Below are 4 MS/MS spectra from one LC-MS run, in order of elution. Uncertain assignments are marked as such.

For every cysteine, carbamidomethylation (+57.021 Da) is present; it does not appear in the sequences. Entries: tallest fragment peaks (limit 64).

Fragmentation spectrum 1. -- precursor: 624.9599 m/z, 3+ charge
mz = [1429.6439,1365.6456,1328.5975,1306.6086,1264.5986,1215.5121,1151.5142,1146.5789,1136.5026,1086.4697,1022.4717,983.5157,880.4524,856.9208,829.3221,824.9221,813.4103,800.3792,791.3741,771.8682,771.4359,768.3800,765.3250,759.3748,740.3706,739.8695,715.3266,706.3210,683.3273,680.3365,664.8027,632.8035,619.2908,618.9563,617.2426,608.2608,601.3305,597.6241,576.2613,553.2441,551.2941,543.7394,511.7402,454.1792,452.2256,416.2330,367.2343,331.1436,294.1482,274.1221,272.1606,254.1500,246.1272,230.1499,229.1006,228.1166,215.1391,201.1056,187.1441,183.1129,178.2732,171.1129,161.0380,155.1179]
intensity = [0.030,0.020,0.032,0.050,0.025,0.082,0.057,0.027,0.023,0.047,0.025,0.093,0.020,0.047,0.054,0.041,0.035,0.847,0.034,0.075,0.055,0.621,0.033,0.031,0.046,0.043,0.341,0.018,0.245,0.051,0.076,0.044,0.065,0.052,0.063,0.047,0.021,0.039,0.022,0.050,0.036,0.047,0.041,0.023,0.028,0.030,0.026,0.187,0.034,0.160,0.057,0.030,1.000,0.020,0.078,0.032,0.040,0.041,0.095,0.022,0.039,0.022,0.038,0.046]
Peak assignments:
- 294.15: y2 +M[Oxidation]K
- 454.18: y3 +C
- 617.24: y4 +Y
- 829.32: y6 +PD
- 1086.47: y8 +TR
- 543.74: y8 2+
- 1215.51: y9 +E
- 608.26: y9 2+
- 1328.60: y10 +I
- 664.80: y10 2+
- 1429.64: y11 +T
- 715.33: y11 2+
- 771.87: y12 2+ +I
- 800.38: y13 2+ +G
- 856.92: y14 2+ +I
- 274.12: b2 +CI
- 331.14: b3 +G
- 230.15: y2-CH4SO
- 553.24: y4-CH4SO
- 765.33: y6-CH4SO
- 1022.47: y8-CH4SO
- 511.74: y8-CH4SO 2+
- 1151.51: y9-CH4SO
- 576.26: y9-CH4SO 2+
- 1264.60: y10-CH4SO
- 632.80: y10-CH4SO 2+
- 1365.65: y11-CH4SO
- 683.33: y11-CH4SO 2+
- 706.32: y11-H2O 2+
- 739.87: y12-CH4SO 2+
- 768.38: y13-CH4SO 2+
- 791.37: y13-H2O 2+
- 824.92: y14-CH4SO 2+
- 246.13: a2
- 618.96: precursor-H2O 3+
- 619.29: precursor-NH3 3+
- 171.11: internal IG
- 187.14: internal IT-CO
- 215.14: internal IT
- 254.15: internal GIT-H2O
- 272.16: internal GIT
- 740.37: y12-CH4SO 2+ iso1
Rank 1: CIGITIETRPDYCM[Oxidation]K
Est. probability: 0.99
Monoisotopic mass: 1871.8580 Da

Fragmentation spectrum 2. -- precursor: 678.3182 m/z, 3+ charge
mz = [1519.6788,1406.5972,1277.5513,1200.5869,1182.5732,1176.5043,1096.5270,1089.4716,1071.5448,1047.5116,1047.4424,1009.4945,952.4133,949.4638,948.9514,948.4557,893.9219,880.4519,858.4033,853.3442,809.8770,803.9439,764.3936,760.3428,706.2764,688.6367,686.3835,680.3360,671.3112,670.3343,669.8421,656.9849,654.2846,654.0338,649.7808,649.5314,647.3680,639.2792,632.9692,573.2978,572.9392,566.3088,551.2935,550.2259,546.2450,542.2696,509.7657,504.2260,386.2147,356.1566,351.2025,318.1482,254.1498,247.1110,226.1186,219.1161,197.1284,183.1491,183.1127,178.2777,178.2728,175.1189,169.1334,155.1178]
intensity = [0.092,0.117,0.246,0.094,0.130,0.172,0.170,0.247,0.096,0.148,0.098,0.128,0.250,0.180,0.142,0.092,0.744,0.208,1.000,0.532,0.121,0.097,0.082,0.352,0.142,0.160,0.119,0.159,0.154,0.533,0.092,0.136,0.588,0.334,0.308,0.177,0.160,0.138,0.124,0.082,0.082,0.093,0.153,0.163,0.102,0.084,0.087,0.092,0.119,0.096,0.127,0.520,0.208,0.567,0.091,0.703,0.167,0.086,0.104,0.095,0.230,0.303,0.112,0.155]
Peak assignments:
- 175.12: y1 +R
- 386.21: y3 +PN
- 546.25: y4 +C
- 706.28: y5 +C
- 853.34: y6 +F
- 952.41: y7 +V
- 1089.47: y8 +H
- 1176.50: y9 +S
- 1277.55: y10 +T
- 639.28: y10 2+
- 1406.60: y11 +E
- 1519.68: y12 +L
- 760.34: y12 2+
- 809.88: y13 2+ +V
- 858.40: y14 2+ +P
- 893.92: y15 2+ +A
- 247.11: b2 +M[Oxidation]V
- 318.15: b3 +A
- 183.11: b2-CH4SO
- 254.15: b3-CH4SO
- 351.20: b4-CH4SO
- 219.12: a2
- 656.98: precursor-CH4SO 3+
- 169.13: internal PV-CO
- 197.13: internal PV
Rank 1: M[Oxidation]VAPVLETSHVFCCPNR
Est. probability: 0.99
Monoisotopic mass: 2031.9329 Da

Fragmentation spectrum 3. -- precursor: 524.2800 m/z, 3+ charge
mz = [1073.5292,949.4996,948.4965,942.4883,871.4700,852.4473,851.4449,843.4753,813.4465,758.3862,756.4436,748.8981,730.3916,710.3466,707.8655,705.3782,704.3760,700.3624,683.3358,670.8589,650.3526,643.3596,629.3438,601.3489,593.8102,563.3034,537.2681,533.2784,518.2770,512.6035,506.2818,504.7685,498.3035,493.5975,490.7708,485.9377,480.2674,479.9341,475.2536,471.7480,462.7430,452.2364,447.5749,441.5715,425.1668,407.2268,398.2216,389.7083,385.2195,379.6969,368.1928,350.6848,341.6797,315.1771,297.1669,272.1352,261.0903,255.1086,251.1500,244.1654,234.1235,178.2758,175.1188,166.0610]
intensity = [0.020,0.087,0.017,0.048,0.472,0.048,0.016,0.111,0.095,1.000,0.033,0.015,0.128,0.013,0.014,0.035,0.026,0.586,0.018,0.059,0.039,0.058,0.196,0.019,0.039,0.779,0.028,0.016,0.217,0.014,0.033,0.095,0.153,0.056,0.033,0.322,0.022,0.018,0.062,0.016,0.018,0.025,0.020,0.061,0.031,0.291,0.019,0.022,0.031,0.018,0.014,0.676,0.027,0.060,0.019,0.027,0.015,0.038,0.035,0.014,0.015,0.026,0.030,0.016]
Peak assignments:
- 175.12: y1 +R
- 700.36: y6
- 350.68: y6 2+
- 813.45: y7 +L
- 407.23: y7 2+
- 942.49: y8 +E
- 471.75: y8 2+
- 707.87: y12 2+
- 629.34: b6
- 315.18: b6 2+
- 758.39: b7 +E
- 379.70: b7 2+
- 871.47: b8 +L
- 683.34: y6-NH3
- 341.68: y6-H2O 2+
- 398.22: y7-H2O 2+
- 462.74: y8-H2O 2+
- 748.90: y13-NH3 2+
- 601.35: a6
- 730.39: a7
- 843.48: a8
- 518.28: precursor-H2O 3+
Rank 1: GVKWSAELEADLPR
Est. probability: 0.55

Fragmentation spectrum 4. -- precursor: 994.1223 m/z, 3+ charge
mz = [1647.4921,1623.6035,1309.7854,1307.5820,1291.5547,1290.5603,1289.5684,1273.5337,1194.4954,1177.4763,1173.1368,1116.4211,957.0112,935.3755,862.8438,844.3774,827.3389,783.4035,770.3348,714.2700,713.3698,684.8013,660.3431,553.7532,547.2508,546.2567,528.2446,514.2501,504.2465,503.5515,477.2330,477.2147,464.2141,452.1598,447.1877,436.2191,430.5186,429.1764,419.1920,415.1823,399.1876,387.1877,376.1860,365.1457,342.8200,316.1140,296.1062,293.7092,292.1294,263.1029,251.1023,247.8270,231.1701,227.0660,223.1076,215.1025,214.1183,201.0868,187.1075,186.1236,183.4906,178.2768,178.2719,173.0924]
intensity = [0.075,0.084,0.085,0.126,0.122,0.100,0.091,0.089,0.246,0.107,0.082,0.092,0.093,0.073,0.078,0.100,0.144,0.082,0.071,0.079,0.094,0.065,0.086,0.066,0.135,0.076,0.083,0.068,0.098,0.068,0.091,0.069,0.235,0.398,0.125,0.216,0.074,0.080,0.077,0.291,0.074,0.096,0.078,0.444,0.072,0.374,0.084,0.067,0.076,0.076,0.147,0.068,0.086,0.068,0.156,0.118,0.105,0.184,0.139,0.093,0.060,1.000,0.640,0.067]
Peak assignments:
- 231.17: y2 +VI
- 251.10: b2 +SY
- 365.15: b3 +N
- 464.21: b4 +V
- 1194.50: b11
- 1307.58: b12 +I
- 447.19: b4-NH3
- 547.25: b5-H2O
- 935.38: b9-NH3
- 1177.48: b11-NH3
- 1289.57: b12-H2O
- 1290.56: b12-NH3
- 223.11: a2
- 436.22: a4
- 316.11: internal AED
- 376.19: internal IFD
- 415.18: internal VAED
- 452.16: internal CYQ
- 477.23: internal IFDT
- 504.25: internal QIFD
- 1291.55: b12-NH3 iso1
Rank 1: SYNVTNGTDNQICYQIFDTTVAEDVI
Est. probability: 0.60

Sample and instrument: Proteins were proteolysed with trypsin. MS used: Orbitrap Fusion Lumos.